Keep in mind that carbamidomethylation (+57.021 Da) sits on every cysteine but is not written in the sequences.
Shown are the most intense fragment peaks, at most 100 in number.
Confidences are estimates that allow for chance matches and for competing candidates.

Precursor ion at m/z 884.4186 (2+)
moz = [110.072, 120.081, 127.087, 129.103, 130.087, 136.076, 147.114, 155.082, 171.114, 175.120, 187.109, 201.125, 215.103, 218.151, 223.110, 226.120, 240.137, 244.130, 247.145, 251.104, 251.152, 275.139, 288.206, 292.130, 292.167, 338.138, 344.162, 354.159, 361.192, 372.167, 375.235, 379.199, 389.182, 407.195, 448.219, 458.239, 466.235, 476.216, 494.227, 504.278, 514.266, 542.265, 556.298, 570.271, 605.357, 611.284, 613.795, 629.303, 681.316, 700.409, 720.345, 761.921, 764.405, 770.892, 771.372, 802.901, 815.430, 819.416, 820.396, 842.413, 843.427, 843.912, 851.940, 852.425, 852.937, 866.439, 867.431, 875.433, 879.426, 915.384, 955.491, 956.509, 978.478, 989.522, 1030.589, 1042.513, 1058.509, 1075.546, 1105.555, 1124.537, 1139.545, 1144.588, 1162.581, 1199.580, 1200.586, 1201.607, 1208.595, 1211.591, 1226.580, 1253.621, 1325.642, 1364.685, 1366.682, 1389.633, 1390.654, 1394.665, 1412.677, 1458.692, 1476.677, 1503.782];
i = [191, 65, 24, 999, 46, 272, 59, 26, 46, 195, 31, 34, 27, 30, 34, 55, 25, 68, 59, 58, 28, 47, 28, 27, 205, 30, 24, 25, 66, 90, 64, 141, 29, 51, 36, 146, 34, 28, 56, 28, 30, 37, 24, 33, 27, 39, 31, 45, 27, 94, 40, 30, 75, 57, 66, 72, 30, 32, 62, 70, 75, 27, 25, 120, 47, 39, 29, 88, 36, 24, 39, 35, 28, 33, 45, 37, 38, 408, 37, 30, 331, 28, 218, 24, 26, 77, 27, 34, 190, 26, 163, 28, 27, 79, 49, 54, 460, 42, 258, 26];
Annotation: y1 at 175.120, y2 at 288.206, y3 at 375.235, y4 at 504.278, y6 at 764.405, y7 at 879.426, y9 at 1139.545, y9²⁺ at 570.271, y10 at 1226.580, y10²⁺ at 613.795, y11 at 1389.633, y12 at 1476.677, b2 at 292.167, b3 at 379.199, b4 at 542.265, b5 at 629.303, y7-CH4SO at 815.430, y9-CH4SO at 1075.546, y10-CH4SO at 1162.581, y11-CH4SO at 1325.642, y12-CH4SO at 1412.677, b2-NH3 at 275.139, b3-H2O at 361.192, b5-H2O at 611.284, a4 at 514.266, prec-CH4SO²⁺ at 852.425, int(SYS) at 338.138, int(KSYS) at 466.235, immonium Y at 136.076
Call: YKSYSPYDM[+15.9949]LESIR - very strong, 99%
Molecular formula: C79H118N18O26S; Monoisotopic mass: 1766.8185 Da; Intensity explained: 47%; Residues whose order the peaks leave open: Y1-K2, P6-Y7, M9-L10

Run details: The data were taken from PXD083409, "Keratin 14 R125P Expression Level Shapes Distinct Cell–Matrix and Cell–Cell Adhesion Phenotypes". The sample was obtained from Homo sapiens. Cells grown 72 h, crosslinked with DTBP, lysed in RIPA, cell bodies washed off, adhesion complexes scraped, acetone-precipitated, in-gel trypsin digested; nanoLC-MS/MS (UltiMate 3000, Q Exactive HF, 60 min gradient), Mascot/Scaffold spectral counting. Sample conditions: material: integrin adhesion complexes from keratinocytes; time: 72 h culture; extract: DTBP-crosslinked integrin adhesion complex isolation, in-gel trypsin digestion. The peptides result from digestion with trypsin. Spectra were acquired on Q Exactive HF.